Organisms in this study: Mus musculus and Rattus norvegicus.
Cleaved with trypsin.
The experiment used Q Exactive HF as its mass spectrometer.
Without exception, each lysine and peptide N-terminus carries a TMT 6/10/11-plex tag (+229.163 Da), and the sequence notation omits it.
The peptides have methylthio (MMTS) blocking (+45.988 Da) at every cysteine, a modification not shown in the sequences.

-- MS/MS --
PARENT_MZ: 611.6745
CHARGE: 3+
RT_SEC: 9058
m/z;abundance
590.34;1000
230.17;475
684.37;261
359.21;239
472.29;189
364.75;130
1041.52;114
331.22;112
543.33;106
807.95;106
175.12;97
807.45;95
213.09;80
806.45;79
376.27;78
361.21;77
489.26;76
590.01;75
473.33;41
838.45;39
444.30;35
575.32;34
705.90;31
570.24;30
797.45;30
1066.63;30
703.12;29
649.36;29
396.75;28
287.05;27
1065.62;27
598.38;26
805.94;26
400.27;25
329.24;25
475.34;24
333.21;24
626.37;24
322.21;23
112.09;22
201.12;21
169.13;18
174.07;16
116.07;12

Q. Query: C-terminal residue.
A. Arginine (R)

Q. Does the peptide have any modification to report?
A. Yes, this peptide carries oxidation on M9.

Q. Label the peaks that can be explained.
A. 175.12 (y1 +R), 396.75 (y4++ +LM[+15.9949]K), 575.32 (y7++ +LED), 359.21 (b1 +E), 472.29 (b2 +L), 684.37 (b4 +PD), 1041.52 (b7 +LED), 364.75 (y4-CH4SO++), 543.33 (y7-CH4SO++), 331.22 (a1), 444.30 (a2), 590.34 (parent-CH4SO+++), 570.24 (int(PDLED)), 112.09 (immonium R-NH3), 230.17 (tag ion)

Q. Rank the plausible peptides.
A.
* ELPDLEDLM[+15.9949]KR [0.99]

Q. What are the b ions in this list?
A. b1, b2, b4 and b7.